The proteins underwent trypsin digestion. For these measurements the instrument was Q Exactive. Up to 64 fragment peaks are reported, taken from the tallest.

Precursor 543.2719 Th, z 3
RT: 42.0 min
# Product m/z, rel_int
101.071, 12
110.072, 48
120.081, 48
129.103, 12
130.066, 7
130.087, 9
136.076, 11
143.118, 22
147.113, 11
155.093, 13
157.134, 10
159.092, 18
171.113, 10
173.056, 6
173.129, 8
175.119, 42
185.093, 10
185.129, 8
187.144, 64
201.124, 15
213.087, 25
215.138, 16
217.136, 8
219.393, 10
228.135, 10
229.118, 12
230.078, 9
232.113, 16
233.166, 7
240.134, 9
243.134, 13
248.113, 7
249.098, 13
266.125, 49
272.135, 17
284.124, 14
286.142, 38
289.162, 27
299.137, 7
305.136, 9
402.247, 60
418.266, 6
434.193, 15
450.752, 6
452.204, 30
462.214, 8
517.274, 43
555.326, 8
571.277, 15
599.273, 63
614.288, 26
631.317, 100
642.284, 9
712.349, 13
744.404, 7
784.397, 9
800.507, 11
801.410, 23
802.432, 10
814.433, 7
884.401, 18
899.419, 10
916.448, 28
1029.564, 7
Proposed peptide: HQWFIDGLNDINR
Certainty: near certain
Other candidates: none found
Monoisotopic mass: 1626.7903 Da; Precursor mass error: +2.2 ppm; Explained intensity: 68%; Cleavages seen: 10 of 12; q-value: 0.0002
Fragment annotation: 101.071 is immonium Q, 110.072 is immonium H, 120.081 is immonium F, 143.118 is int. GL-CO, 159.092 is immonium W, 171.113 is int. GL, 173.056 is int. DG, 175.119 is y1, 201.124 is int. ID-CO, 228.135 is int. LN, 229.118 is int. ID, 230.078 is int. ND, 248.113 is b2-H2O, 249.098 is b2-NH3, 266.125 is b2, 272.135 is y2-NH3, 286.142 is int. IDG, 289.162 is y2, 402.247 is y3, 434.193 is b3-H2O, 452.204 is b3, 462.214 is int. QWF, 517.274 is y4, 571.277 is a4, 599.273 is b4, 614.288 is y5-NH3, 631.317 is y5, 744.404 is y6, 784.397 is y7-NH3, 884.401 is b7, 899.419 is y8-NH3, 916.448 is y8